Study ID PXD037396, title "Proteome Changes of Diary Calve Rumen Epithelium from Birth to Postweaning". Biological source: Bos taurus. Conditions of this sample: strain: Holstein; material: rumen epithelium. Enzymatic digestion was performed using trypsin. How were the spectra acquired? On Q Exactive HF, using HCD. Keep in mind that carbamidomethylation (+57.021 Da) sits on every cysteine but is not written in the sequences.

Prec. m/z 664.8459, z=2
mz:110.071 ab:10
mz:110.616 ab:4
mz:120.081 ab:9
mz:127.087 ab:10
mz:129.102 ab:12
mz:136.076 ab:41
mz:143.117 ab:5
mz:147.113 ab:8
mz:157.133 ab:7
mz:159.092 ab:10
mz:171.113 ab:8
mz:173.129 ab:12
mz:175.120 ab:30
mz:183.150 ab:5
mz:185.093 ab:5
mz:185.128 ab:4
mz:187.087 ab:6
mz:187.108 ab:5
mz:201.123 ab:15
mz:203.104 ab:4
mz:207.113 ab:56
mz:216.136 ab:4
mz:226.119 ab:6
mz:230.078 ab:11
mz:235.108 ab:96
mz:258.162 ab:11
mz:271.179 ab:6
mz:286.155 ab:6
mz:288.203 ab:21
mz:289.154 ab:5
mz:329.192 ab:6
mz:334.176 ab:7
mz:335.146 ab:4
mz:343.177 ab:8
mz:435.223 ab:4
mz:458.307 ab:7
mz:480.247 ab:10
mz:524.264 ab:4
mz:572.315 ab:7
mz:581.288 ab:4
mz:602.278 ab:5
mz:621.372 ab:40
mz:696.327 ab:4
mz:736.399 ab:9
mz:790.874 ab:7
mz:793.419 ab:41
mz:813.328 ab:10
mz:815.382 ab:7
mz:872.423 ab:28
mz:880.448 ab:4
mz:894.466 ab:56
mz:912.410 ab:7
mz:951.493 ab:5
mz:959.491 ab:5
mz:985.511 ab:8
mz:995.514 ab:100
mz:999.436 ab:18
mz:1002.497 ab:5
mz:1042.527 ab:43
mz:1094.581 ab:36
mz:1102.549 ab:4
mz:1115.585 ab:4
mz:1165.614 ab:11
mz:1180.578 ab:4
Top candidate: YAVTTGDYGIIR
Estimated confidence: 99%
Matched intensity: 64%
Source protein: Coatomer subunit alpha (COPA, Q27954)
Location: 551-562
Protein's organism: Bos taurus
Order taken from the database: G9-I10
Ion assignments:
ion	m/z
y1	175.120
y2	288.203
y4	458.307
y5	621.372
y6	736.399
y7	793.419
y8	894.466
y9	995.514
y10	1094.581
y11	1165.614
b2	235.108
b3	334.176
b4	435.223
y2-NH3	271.179
a2	207.113
int(AV-CO)	143.117
int(AV)	171.113
int(VT-CO)	173.129
int(TT-H2O)	185.093
int(VT)	201.123
int(TT)	203.104
Y immonium	136.076
Likely interfering peptide: GGDVSVCEWYR, 2+, precursor 664.29. Ions: b3 230.078, y3 524.264, y5 813.328, y7 999.436